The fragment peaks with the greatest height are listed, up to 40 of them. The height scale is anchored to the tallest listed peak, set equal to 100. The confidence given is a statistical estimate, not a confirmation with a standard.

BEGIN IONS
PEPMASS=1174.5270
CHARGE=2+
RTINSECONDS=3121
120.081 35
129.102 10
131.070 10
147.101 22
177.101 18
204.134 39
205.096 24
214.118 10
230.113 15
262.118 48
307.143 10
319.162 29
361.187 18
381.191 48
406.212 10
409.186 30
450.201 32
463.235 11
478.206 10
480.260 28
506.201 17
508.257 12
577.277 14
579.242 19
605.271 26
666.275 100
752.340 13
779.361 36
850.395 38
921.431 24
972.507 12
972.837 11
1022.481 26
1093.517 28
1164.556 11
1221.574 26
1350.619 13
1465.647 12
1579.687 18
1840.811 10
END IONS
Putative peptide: GFGFVNFNDEGAATAAISEMDGK
Reliability: 99%
Calculated monoisotopic mass: 2347.0427 Da
Backbone bonds with an ion: 19 of 22
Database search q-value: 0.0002
Order not shown by the fragments: G1-F2, N6-F7, G22-K23
Fragment ions:
  666.275 y6+
  262.118 b3+
  381.191 a4+
  204.134 y2+
  850.395 y8+
  779.361 y7+
  120.081 immonium F
  450.201 y4+
  409.186 b4+
  319.162 y3+
  1093.517 y11+
  480.260 a5+
  1022.481 y10+
  1221.574 y13+
  605.271 b6-NH3+
  921.431 y9+
  205.096 b2+
  579.242 y5+
  1579.687 y16+
  361.187 internal-FVN
  177.101 a2+
  752.340 b7-NH3+
  1350.619 y14+
  508.257 b5+
  1465.647 y15+
  1164.556 y12+
  1840.811 y18+
  129.102 y1-H2O+
  214.118 internal-VN

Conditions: Species: Arabidopsis thaliana. Digestion: trypsin. Fragment spectra were generated by HCD and measured on LTQ.